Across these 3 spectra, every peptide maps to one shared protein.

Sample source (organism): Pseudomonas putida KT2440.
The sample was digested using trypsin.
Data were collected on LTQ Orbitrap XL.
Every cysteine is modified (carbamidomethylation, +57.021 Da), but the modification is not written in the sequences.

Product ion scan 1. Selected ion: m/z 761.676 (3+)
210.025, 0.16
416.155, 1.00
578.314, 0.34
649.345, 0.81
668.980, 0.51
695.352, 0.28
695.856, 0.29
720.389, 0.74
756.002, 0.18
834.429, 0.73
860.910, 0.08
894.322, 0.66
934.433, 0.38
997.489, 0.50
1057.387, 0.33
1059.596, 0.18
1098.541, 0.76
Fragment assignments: 578.314: y6, 649.345: y7 +A, 720.389: y8 +A, 834.429: y9 +N, 997.489: y10 +Y, 1098.541: y11 +T, 695.352: y13 2+ +YK, 860.910: y16 2+ +DTD, 934.433: y17 2+ +F, 668.980: y18 3+ +H, 416.155: b3 +YDH, 894.322: b7, 1057.387: b8 +Y, 756.002: prec-NH3 3+, 695.856: y13 2+ isotope
Candidates:
1. YDHFDTDYKTYNAAGTTTAK - firm, 99%

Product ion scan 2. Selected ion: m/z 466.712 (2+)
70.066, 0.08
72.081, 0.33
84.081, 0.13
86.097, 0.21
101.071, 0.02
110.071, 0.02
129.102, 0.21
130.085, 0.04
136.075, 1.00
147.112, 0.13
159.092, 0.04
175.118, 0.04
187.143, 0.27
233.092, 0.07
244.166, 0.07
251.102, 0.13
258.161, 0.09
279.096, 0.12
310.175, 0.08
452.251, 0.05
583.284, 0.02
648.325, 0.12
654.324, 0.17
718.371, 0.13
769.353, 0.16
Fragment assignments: 147.112: y1 +K, 310.175: y2 +Y, 452.251: y4 +AA, 583.284: y5 +M, 654.324: y6 +A, 769.353: y7 +D, 279.096: b2 +YD, 129.102: y1-H2O, 130.085: y1-NH3, 251.102: a2, 84.081: K-NH3 immonium, 136.075: Y immonium
Candidates:
1. YDAMAAYK - firm, 99%

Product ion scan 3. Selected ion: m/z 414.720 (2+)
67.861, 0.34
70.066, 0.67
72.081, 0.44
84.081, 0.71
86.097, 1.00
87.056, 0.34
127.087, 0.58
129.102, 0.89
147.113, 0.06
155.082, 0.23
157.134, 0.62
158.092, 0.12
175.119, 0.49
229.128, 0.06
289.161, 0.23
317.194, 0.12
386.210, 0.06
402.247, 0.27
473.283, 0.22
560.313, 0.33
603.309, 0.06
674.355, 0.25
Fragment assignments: 175.119: y1 +R, 289.161: y3 +GG, 402.247: y4 +I, 473.283: y5 +A, 560.313: y6 +S, 674.355: y7 +N, 386.210: y8 2+ +P, 155.082: b2 +GP, 158.092: y1-NH3, 127.087: a2, 70.066: P immonium, 86.097: L/I immonium, 87.056: N immonium
Candidates:
1. GPNSAIGGR - firm, 99%

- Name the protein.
  Outer membrane ferric siderophore receptor (PP_0861, Q88PI9).

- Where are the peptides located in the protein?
  GPNSAIGGR (156-164), YDHFDTDYKTYNAAGTTTAK (486-505), YDAMAAYK (711-718).

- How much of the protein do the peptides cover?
  covered=37; length=763 residues; coverage=5%